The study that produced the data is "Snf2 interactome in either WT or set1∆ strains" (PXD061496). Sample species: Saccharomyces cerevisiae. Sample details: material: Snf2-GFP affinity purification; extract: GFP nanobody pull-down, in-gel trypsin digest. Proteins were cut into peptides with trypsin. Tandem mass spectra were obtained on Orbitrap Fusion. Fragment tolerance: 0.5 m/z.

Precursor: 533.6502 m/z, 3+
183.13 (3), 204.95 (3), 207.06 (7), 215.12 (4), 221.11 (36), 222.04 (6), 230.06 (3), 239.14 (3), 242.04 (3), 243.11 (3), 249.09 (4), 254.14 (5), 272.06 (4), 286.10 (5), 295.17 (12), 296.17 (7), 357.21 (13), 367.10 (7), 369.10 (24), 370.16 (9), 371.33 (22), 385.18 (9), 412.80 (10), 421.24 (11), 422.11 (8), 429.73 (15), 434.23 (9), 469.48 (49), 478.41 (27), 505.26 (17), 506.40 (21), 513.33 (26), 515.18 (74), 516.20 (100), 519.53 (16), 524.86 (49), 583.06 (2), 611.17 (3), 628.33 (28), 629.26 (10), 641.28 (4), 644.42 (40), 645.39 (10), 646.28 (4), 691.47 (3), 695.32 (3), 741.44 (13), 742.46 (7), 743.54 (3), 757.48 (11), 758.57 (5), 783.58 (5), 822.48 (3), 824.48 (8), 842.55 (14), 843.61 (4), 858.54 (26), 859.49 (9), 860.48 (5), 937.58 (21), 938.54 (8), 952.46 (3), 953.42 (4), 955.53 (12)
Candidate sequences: {"LD[+57.0215]TQLITLLPSSLK": "45%", "[+57.0215]-LDTQLITLLPSSLK": "45%"}
Protein's organism: Saccharomyces cerevisiae
Fragment ions under the best match:
183.13 3 n/a
204.95 3 n/a
207.06 7 n/a
215.12 4 n/a
221.11 36 n/a
222.04 6 n/a
230.06 3 n/a
239.14 3 n/a
242.04 3 n/a
243.11 3 n/a
249.09 4 n/a
254.14 5 n/a
272.06 4 n/a
286.10 5 b2
295.17 12 n/a
296.17 7 n/a
357.21 13 n/a
367.10 7 n/a
369.10 24 b3-18
370.16 9 n/a
371.33 22 n/a
385.18 9 n/a
412.80 10 b7-18(2+)
421.24 11 n/a
422.11 8 n/a
429.73 15 y8(2+)
434.23 9 y4
469.48 49 b8-18(2+)
478.41 27 b8(2+)
505.26 17 n/a
506.40 21 n/a
513.33 26 y5-18
515.18 74 b4
516.20 100 n/a
519.53 16 n/a
524.86 49 n/a
583.06 2 n/a
611.17 3 n/a
628.33 28 b5
629.26 10 b5 M+1
641.28 4 n/a
644.42 40 y6
645.39 10 y6 M+1
646.28 4 n/a
691.47 3 n/a
695.32 3 n/a
741.44 13 b6
742.46 7 b6 M+1
743.54 3 n/a
757.48 11 y7
758.57 5 y7 M+1
783.58 5 n/a
822.48 3 n/a
824.48 8 b7-18
842.55 14 b7
843.61 4 b7 M+1
858.54 26 y8
859.49 9 y8 M+1
860.48 5 n/a
937.58 21 b8-18
938.54 8 b8-18 M+1
952.46 3 n/a
953.42 4 n/a
955.53 12 b8